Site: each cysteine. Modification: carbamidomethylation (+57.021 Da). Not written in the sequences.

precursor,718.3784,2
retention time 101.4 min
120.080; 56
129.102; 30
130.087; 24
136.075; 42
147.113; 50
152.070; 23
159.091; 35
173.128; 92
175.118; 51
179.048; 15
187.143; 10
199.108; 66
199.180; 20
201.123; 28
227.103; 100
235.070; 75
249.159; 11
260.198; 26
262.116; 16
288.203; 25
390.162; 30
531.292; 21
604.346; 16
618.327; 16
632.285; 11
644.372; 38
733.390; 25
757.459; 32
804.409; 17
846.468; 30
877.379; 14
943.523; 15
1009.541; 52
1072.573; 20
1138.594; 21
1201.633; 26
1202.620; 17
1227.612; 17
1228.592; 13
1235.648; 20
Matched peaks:
147.113 → y1
260.198 → y2
604.346 → y5
733.390 → y6
846.468 → y7
1009.541 → y8
1138.594 → y9
1235.648 → y10
618.327 → y10^2+
201.123 → b2
129.102 → y1-18
130.087 → y1-17
173.128 → a2
136.075 → Y immonium
Peptide: SLPEYLENMVIK - 99%
Mods: none; Chemical formula: C65H106N14O20S; Monoisotopic mass: 1434.7429 Da; Precursor error: -0.4 ppm; Share of listed intensity explained: 38%; Bond coverage: 8 of 11; From protein: THO complex subunit 1 (Thoc1, A0ABK0LAE4); Position in protein: 535-546; Organism: Rattus norvegicus; Residues whose order the peaks leave open: S1-L2, N8-V10

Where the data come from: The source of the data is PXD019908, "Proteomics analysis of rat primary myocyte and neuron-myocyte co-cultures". Sample source (organism): Rattus norvegicus. Sample details: material: neonatal cardiomyocyte and sympathetic neuron co-culture cells; treatment: co-culture with sympathetic stellate neurons. Proteolysis was carried out with trypsin. The spectra were recorded on Q Exactive.